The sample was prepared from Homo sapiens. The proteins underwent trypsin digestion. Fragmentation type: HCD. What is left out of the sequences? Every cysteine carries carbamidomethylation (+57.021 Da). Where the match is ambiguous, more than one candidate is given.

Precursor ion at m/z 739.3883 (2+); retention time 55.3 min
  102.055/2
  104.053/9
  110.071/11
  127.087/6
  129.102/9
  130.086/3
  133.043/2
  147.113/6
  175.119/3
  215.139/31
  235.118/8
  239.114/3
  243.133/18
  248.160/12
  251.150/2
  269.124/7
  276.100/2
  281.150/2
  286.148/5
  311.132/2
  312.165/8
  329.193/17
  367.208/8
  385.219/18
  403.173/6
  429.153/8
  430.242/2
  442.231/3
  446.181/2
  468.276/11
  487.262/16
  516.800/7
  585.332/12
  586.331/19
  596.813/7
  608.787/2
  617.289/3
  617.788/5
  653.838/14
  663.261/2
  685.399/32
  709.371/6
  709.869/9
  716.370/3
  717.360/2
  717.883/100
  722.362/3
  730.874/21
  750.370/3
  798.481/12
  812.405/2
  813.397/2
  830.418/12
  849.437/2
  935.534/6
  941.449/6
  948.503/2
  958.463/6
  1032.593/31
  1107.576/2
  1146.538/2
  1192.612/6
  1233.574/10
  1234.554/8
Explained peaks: 175.119: y1 | 329.193: y3 | 430.242: y4 | 487.262: y5 | 586.331: y6 | 685.399: y7 | 798.481: y8 | 935.534: y9 | 468.276: y9²⁺ | 1032.593: y10 | 516.800: y10²⁺ | 596.813: y11²⁺ | 653.838: y12²⁺ | 286.148: b2 | 446.181: b3 | 312.165: y3-NH3 | 269.124: b2-NH3 | 429.153: b3-NH3 | 663.261: b5-NH3 | 730.874: precursor-NH3²⁺ | 235.118: internal-PH | 251.150: internal-HI | 110.071: immonium H | 133.043: immonium C(cam)
Candidates, best first: {"(carb)-KNCPHIVVGTPGR": "almost certain, 99%"}
Chemical formula: C62H104N22O18S; Monoisotopic mass: 1476.7620 Da; Intensity explained: 42%; Measured neutral mass: 1476.762 Da